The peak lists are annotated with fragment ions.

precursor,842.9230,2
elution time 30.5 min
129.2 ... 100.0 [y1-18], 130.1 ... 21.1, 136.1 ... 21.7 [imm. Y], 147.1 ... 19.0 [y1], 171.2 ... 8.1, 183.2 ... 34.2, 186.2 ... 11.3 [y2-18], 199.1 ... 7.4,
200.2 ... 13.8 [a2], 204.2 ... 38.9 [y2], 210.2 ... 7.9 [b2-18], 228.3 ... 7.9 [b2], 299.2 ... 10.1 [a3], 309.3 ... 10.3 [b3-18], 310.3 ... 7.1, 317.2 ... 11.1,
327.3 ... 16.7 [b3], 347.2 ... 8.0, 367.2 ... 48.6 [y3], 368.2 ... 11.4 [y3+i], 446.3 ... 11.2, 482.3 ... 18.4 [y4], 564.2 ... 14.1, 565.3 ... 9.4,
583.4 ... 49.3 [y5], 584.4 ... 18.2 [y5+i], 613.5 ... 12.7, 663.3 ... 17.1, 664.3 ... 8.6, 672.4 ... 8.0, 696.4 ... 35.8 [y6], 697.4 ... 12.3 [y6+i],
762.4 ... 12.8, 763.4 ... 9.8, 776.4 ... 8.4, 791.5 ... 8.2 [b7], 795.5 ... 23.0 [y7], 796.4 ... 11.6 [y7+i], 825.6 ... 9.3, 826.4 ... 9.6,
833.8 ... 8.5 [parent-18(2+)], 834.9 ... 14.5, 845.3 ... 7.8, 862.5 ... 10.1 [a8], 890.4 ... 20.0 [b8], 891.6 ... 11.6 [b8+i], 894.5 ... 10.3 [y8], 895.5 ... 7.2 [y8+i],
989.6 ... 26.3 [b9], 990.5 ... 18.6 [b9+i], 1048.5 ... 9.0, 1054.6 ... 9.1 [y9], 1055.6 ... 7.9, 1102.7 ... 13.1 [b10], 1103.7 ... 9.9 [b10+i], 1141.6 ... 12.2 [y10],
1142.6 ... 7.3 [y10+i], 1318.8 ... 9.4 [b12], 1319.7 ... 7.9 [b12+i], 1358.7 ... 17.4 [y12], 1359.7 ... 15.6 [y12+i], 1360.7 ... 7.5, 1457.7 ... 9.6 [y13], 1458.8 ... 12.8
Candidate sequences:
1. KVVGC(+57.02)SC(+57.02)VVITDYGK	0.99
Modified residues: carbamidomethylation on C5 and carbamidomethylation on C7 | Formula: C72H121N19O23S2 | Theoretical neutral mass: 1683.8324 Da | Precursor mass error: -0.6 ppm | Matched intensity: 71% | Cleavages seen: 12 of 14 | From protein: 40S ribosomal protein S12 (A0A913WST4) | Residues: 108-122 | Protein's organism: Exaiptasia diaphana | Neutral mass: 1683.831 Da

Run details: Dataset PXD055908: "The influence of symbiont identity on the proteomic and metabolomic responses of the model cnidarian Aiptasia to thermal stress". Origin (species): Exaiptasia diaphana. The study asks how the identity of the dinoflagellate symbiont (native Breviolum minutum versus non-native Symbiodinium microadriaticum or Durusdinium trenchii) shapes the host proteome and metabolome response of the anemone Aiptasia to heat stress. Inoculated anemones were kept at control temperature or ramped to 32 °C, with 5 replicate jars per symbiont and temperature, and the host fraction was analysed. The sample was digested using trypsin. Peptides were fragmented with HCD and the spectra were recorded on Orbitrap Fusion Lumos. Fragment tolerance: 0.5 m/z.